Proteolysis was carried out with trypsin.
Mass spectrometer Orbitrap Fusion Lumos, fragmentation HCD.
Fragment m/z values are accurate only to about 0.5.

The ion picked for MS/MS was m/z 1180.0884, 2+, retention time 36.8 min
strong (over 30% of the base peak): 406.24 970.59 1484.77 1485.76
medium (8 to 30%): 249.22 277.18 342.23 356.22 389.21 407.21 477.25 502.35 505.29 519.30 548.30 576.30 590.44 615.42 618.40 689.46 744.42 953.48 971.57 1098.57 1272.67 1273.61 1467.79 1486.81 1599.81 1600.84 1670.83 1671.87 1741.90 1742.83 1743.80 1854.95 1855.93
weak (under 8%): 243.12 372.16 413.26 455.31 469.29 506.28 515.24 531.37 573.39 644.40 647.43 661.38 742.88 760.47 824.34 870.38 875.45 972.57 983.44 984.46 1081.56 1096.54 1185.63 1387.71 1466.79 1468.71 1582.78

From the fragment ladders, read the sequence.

For precursor m/z 1180.0884 and charge 2+: neutral mass 2358.162 Da.

y ladder, starting at 19.018 for water plus a proton, read from the C-terminus:
y? 389.21: +370.19 = an unread stretch
y? 502.35: +113.14 = L/I
y? 615.42: +113.07 = L/I
y? 744.42: +129.00 = E
y? 970.59: +226.17 = possibly E + P, or L/I + L/I
y? 1098.57: +127.98 = K/Q
y? 1185.63: +87.06 = S
y? 1272.67: +87.04 = S
y? 1387.71: +115.04 = D
y? 1484.77: +97.06 = P
y? 1599.81: +115.04 = D
y? 1670.83: +71.02 = A
y? 1741.90: +71.07 = A
y? 1854.95: +113.05 = L/I
The gap from the last y ion to the whole peptide (MH+) is 504.22, which corresponds to an unread stretch

Beginning at a proton (1.007), read the b ions from the N-terminus:
b2 277.18: +276.17 = possibly E + F, or E + M(+15.99), or L/I + Y
b3 406.24: +129.06 = E
b4 505.29: +99.05 = V
b5 618.40: +113.11 = L/I
b6 689.46: +71.06 = A
b7 760.47: +71.01 = A
b8 875.45: +114.98 = D
b9 972.57: +97.12 = P

Result: <gap 276.17>EVLAADPDSS(K/Q)<gap 226.17>ELL<gap 370.19>, incomplete where a mass is shown. L is written for L/I.

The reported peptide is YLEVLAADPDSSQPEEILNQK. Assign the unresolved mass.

YL accounts for the 276.17 gap (calc. 276.147).
PE accounts for the 226.17 gap (calc. 226.095).
NQK accounts for the 370.19 gap (calc. 370.196).
The whole peptide comes to 2358.159 Da, against 2358.162 measured.

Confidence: 0.99
Annotation: 249.22 a2 | 277.18 b2 | 372.16 y3-NH3 | 389.21 y3 | 406.24 b3 | 407.21 b3+i | 477.25 a4 | 502.35 y4 | 505.29 b4 | 506.28 b4+i | 590.44 a5 | 615.42 y5 | 618.40 b5 | 661.38 a6 | 689.46 b6 | 742.88 y13^2 | 744.42 y6 | 760.47 b7 | 875.45 b8 | 953.48 y8-NH3 | 970.59 y8 | 971.57 y8+i | 972.57 b9 | 1081.56 y9-NH3 | 1098.57 y9 | 1185.63 y10 | 1272.67 y11 | 1273.61 y11+i | 1387.71 y12 | 1466.79 y13-H2O | 1467.79 y13-NH3 | 1484.77 y13 | 1485.76 y13+i | 1582.78 y14-NH3 | 1599.81 y14 | 1600.84 y14+i | 1670.83 y15 | 1671.87 y15+i | 1741.90 y16 | 1742.83 y16+i | 1854.95 y17 | 1855.93 y17+i